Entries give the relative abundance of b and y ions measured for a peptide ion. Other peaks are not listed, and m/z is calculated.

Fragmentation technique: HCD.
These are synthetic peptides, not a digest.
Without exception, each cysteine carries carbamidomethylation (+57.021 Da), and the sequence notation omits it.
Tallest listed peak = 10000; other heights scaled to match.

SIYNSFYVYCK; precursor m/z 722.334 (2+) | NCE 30
147.11	1500 <y1>
201.12	6499 <b2>
307.14	6499 <y2>
364.19	800 <b3>
470.21	10000 <y3>
478.23	200 <b4>
565.26	400 <b5>
569.28	4900 <y4>
732.34	5898 <y5>
875.39	100 <b7>
879.41	3999 <y6>
966.44	7202 <y7>
1080.48	5898 <y8>
1243.55	7700 <y9>

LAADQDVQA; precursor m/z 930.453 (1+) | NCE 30
185.13	3301 <b2>
218.11	2500 <y2>
371.19	3601 <b4>
499.25	2300 <b5>
614.28	10000 <b6>
713.35	3501 <b7>

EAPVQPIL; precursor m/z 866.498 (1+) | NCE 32
201.09	2000 <b2>
245.19	3301 <y2>
298.14	3999 <b3>
342.24	10000 <y3>
397.21	3101 <b4>
470.30	3000 <y4>
525.27	4299 <b5>
666.42	4199 <y6>

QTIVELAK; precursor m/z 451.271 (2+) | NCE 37
147.11	8501 <y1>
218.15	10000 <y2>
230.11	1000 <b2>
331.23	5898 <y3>
343.20	1000 <b3>
442.27	4600 <b4>
460.28	6299 <y4>
559.34	7798 <y5>
672.43	2000 <y6>
755.43	100 <b7>
773.48	500 <y7>

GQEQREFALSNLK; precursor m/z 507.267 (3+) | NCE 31
147.11	1500 <y1>
186.09	3101 <b2>
260.20	900 <y2>
287.68	300 <y5²⁺>
300.15	100 <b5²⁺>
315.13	300 <b3>
364.67	100 <b6²⁺>
374.24	600 <y3>
461.27	3301 <y4>
539.31	1100 <y9²⁺>
574.36	3501 <y5>
599.29	300 <b5>
603.34	3000 <y10²⁺>
645.39	3201 <y6>
667.86	10000 <y11²⁺>
728.33	700 <b6>
792.46	600 <y7>
875.40	400 <b7>
921.50	200 <y8>
946.44	600 <b8>

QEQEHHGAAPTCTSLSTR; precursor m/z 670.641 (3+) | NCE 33
175.12	1000 <y1>
258.11	600 <b2>
363.20	1899 <y3>
423.68	300 <b7²⁺>
459.20	1200 <b8²⁺>
476.28	3601 <y4>
494.72	1400 <b9²⁺>
511.75	8198 <y9²⁺>
547.27	1000 <y10²⁺>
563.31	4600 <y5>
652.27	500 <b5>
664.36	6802 <y6>
679.83	1500 <y13²⁺>
748.36	1300 <y14²⁺>
789.33	500 <b6>
824.39	7900 <y7>
917.39	900 <b8>
925.44	6201 <y8>
941.43	1100 <y17²⁺>
988.42	2400 <b9>
1022.49	10000 <y9>
1093.53	1600 <y10>
1221.59	2500 <y12>

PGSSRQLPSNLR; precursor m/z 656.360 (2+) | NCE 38
155.08	2300 <b2>
175.12	8398 <y1>
242.11	1400 <b3>
363.70	800 <b7²⁺>
412.22	1700 <b8²⁺>
455.74	600 <b9²⁺>
485.25	2900 <b5>
512.76	1600 <b10²⁺>
569.30	2800 <b11²⁺>
586.33	10000 <y5>
613.31	2000 <b6>
699.41	3899 <y6>
726.39	3999 <b7>
827.47	4399 <y7>
910.47	600 <b9>
1024.52	3401 <b10>
1137.60	1500 <b11>

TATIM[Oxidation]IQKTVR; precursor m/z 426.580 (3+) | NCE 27
173.09	2800 <b2>
175.12	600 <y1>
274.14	200 <b3>
274.19	200 <y2>
372.74	200 <y6²⁺>
375.24	900 <y3>
387.22	500 <b4>
446.26	3701 <y7²⁺>
502.80	2600 <y8²⁺>
553.32	10000 <y9²⁺>
588.84	2500 <y10²⁺>
631.39	1400 <y5>
744.47	1700 <y6>
891.51	1500 <y7>

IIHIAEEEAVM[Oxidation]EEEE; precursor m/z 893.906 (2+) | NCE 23
148.06	1300 <y1>
227.18	200 <b2>
277.10	2000 <y2>
364.23	900 <b3>
477.32	1100 <b4>
503.76	300 <b9²⁺>
535.19	3799 <y4>
548.36	1100 <b5>
553.30	600 <b10²⁺>
626.82	2100 <b11²⁺>
677.40	1200 <b6>
682.22	5200 <y5>
691.34	3601 <b12²⁺>
755.86	5801 <b13²⁺>
781.29	1300 <y6>
806.44	1700 <b7>
820.38	5698 <b14²⁺>
852.33	700 <y7>
935.48	3301 <b8>
981.37	300 <y8>
1006.52	6001 <b9>
1105.59	10000 <b10>
1110.41	300 <y9>
1239.46	200 <y10>
1252.62	4099 <b11>
1381.67	2300 <b12>
1510.71	2500 <b13>
1639.75	100 <b14>

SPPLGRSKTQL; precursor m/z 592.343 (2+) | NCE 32
185.09	2700 <b2>
260.16	300 <y2>
282.14	600 <b3>
361.21	200 <y3>
395.23	300 <b4>
500.30	2300 <y9²⁺>
526.80	900 <b10²⁺>
548.83	3601 <y10²⁺>
789.46	1100 <y7>
823.48	800 <b8>
902.54	1000 <y8>
924.53	400 <b9>
999.59	10000 <y9>

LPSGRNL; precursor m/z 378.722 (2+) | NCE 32
211.14	300 <b2>
313.17	100 <b6²⁺>
322.18	5200 <y6²⁺>
459.27	1700 <y4>
546.30	10000 <y5>
625.34	300 <b6>
643.35	4700 <y6>